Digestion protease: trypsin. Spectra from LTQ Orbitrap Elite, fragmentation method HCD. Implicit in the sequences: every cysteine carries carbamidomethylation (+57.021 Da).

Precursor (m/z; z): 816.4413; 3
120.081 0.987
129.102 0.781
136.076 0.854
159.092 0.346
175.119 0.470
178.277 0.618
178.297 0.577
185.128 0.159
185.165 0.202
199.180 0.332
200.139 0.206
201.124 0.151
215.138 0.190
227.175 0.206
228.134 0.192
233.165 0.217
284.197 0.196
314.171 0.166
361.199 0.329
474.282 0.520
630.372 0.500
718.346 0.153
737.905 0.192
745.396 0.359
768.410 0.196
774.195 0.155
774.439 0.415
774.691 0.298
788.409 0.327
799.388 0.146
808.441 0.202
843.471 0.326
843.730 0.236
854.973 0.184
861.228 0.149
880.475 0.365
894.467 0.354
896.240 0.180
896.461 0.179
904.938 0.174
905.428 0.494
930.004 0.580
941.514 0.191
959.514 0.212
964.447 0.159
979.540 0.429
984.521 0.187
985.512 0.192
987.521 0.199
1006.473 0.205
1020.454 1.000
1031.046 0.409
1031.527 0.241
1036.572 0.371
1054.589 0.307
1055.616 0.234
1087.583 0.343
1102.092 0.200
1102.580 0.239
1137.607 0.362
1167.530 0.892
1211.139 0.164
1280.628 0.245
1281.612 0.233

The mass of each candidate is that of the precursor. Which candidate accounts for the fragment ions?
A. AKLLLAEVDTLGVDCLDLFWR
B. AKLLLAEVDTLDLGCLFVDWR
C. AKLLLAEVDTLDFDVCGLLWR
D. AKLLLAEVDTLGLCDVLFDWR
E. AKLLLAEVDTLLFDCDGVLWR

It's E: AKLLLAEVDTLLFDCDGVLWR. How many b and y ions does each candidate match? 4 for A, 4 for B, 6 for C, 4 for D and 10 for E.

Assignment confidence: 99%
Explained peaks: imm. F (120.081) | imm. W (159.092) | y1 (175.119) | b2 (200.139) | int(LAE) (314.171) | y2 (361.199) | y3 (474.282) | y5 (630.372) | y6 (745.396) | y7 (905.428) | b18^2 (987.521) | y8 (1020.454) | y9 (1167.530)